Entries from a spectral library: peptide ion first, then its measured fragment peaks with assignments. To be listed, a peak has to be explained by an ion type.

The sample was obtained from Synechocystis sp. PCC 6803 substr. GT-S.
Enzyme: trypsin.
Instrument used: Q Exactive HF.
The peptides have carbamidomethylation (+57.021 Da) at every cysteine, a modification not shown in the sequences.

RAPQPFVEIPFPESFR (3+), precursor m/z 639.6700
175.118, Intensität 3 [y1]
217.133, Intensität 19 [internal PF-CO]
227.131, Intensität 3 [b4^2+]
229.118, Intensität 5 [internal VE]
245.128, Intensität 9 [internal PF]
275.658, Intensität 9 [b5^2+]
318.161, Intensität 6 [y5^2+]
349.193, Intensität 11 [b6^2+]
391.697, Intensität 3 [y6^2+]
398.727, Intensität 8 [b7^2+]
409.220, Intensität 4 [y3]
440.222, Intensität 8 [y7^2+]
453.256, Intensität 24 [b4]
463.248, Intensität 15 [b8^2+]
473.238, Intensität 4 [internal PFVE]
519.792, Intensität 4 [b9^2+]
618.287, Intensität 3 [y5-NH3]
635.314, Intensität 33 [y5]
697.380, Intensität 16 [b6]
782.384, Intensität 7 [y6]
796.440, Intensität 10 [b7]
879.435, Intensität 100 [y7]
897.492, Intensität 4 [a8]
925.487, Intensität 58 [b8]
992.516, Intensität 5 [y8]
1010.573, Intensität 5 [a9]
1038.571, Intensität 14 [b9]
1121.559, Intensität 6 [y9]
1220.638, Intensität 3 [y10]
P(correct): 99%